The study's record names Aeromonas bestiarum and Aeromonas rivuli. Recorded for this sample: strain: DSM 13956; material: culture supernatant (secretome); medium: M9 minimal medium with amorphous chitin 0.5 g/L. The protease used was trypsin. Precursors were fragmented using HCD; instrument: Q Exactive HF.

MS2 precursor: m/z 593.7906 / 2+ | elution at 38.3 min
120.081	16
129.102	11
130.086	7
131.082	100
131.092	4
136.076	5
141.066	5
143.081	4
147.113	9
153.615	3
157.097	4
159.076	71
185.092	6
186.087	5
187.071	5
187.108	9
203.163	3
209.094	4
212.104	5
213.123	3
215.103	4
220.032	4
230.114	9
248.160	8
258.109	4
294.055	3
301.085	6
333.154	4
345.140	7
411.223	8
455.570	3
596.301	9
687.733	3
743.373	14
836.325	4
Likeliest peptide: SAADVFGQYTK, probability 99%
PTMs: none
Elemental formula: C53H79N13O18
Monoisotopic mass: 1185.5666 Da
Mass error: +0.0 ppm
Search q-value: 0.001
Neutral mass: 1185.567 Da
Order taken from the database: S1-A2, G7-Q8
Fragment annotation: {"120.081": "immonium F", "129.102": "y1-H2O+", "130.086": "y1-NH3+", "131.082": "a2+", "136.076": "immonium Y", "141.066": "b2-H2O+", "143.081": "int AA", "147.113": "y1+", "159.076": "b2+", "186.087": "int GQ", "187.071": "int AD", "187.108": "int DV-CO", "212.104": "b3-H2O+", "215.103": "int DV", "230.114": "b3+", "248.160": "y2+", "258.109": "int AAD", "333.154": "int FGQ", "345.140": "b4+", "411.223": "y3+", "596.301": "y5+", "743.373": "y6+"}